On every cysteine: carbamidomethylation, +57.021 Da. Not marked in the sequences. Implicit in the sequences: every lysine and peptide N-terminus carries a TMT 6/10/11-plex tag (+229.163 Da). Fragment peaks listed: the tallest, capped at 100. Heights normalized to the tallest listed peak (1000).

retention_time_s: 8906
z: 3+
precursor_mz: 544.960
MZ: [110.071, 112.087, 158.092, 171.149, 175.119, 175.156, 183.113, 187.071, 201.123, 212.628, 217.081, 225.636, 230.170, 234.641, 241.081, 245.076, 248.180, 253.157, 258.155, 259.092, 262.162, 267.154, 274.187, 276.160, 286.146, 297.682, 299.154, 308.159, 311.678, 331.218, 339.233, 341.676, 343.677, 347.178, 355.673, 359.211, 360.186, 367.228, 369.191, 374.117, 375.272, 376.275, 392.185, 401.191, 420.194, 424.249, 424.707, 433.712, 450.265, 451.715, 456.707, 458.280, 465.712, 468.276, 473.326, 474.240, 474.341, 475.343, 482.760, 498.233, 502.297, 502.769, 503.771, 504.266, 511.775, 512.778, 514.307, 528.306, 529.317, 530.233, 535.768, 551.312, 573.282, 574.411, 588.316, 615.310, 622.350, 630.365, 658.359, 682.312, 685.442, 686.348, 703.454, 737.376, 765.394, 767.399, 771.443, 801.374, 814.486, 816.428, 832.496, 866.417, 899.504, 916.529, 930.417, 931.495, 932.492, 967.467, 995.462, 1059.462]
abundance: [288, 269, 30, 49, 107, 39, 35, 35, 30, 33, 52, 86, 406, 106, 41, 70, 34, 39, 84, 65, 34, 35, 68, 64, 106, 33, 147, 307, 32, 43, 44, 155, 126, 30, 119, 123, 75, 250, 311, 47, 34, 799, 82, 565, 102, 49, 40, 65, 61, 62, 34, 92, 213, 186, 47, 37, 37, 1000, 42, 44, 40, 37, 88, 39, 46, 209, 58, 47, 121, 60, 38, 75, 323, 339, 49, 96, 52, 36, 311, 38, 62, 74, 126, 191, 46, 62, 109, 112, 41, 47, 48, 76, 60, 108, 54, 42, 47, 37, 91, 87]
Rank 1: HTM(ox)ADEEVVK
Confidence: 99%
PTMs: oxidation on M3 | Monoisotopic mass: 1631.8595 Da | Explained intensity: 59% | Backbone bonds with an ion: 9 of 9 | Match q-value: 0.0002 | Protein: TOG domain-containing protein (CHLRE_10g444400v5, A0A2K3DAQ4) | Residues: 342-351 | Stretches of unproven order: none
Peak annotations: {"H immonium": 110.071, "internal-AD": 187.071, "internal-DE-CO": 217.081, "b2-H2O²⁺": 225.636, "intact tag": 230.170, "b2²⁺": 234.641, "internal-EE-H2O": 241.081, "internal-DE": 245.076, "internal-EE": 259.092, "b3-H2O²⁺": 299.154, "b3²⁺": 308.159, "a1": 339.233, "b4²⁺": 343.677, "b1": 367.228, "internal-DEE": 374.117, "y1": 376.275, "b5-H2O²⁺": 392.185, "b5²⁺": 401.191, "b2-H2O": 450.265, "b6-H2O²⁺": 456.707, "b6²⁺": 465.712, "b2": 468.276, "y2": 475.343, "b7²⁺": 530.233, "b3-CH4SO": 551.312, "y3": 574.411, "b3": 615.310, "b4-CH4SO": 622.350, "y4-H2O": 685.442, "b4": 686.348, "y4": 703.454, "b5-CH4SO": 737.376, "b5": 801.374, "y5-H2O": 814.486, "y5": 832.496, "b6-CH4SO": 866.417, "b6": 930.417, "b7-CH4SO": 995.462, "b7": 1059.462}

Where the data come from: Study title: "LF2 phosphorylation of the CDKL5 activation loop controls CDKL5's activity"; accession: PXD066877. The sample was taken from Chlamydomonas reinhardtii. Recorded for this sample: method: TMT 6-plex, Q Exactive Plus. The proteins were cleaved with trypsin. Fragmentation method: HCD.